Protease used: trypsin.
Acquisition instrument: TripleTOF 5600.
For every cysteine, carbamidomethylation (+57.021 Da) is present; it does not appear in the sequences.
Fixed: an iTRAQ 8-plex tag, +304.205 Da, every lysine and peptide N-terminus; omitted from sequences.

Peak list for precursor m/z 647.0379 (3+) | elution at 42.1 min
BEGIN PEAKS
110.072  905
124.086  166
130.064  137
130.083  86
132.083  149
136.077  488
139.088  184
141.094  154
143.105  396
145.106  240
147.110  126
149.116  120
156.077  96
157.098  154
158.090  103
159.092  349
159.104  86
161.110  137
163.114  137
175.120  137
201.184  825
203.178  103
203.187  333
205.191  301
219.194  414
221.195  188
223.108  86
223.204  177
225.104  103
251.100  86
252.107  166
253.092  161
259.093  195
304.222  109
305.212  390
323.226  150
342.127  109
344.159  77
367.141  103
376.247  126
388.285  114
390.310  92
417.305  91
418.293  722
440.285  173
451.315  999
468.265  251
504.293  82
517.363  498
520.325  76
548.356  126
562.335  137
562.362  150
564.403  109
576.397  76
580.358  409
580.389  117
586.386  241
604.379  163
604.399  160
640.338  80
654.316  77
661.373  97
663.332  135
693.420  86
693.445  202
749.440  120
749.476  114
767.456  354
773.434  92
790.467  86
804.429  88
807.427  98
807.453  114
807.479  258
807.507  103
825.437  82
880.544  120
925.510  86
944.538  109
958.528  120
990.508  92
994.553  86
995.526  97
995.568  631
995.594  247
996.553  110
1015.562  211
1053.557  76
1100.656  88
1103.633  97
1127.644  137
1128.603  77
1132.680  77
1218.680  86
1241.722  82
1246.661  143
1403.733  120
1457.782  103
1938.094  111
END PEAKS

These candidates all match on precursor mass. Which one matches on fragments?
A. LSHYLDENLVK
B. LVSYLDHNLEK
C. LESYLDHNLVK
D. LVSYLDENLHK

Pick B, LVSYLDHNLEK.

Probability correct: 99%
Peaks accounted for:
imm(H) 110.072
imm(Y) 136.077
whole tag 305.212
b1 418.293
y1 451.315
b2 517.363
a3 576.397
y2 580.358
b3-H2O 586.386
b3 604.399
y3 693.445
b4-H2O 749.440
b4 767.456
y4-NH3 790.467
y4 807.479
b5 880.544
y5 944.538
b6 995.568
b8 1246.661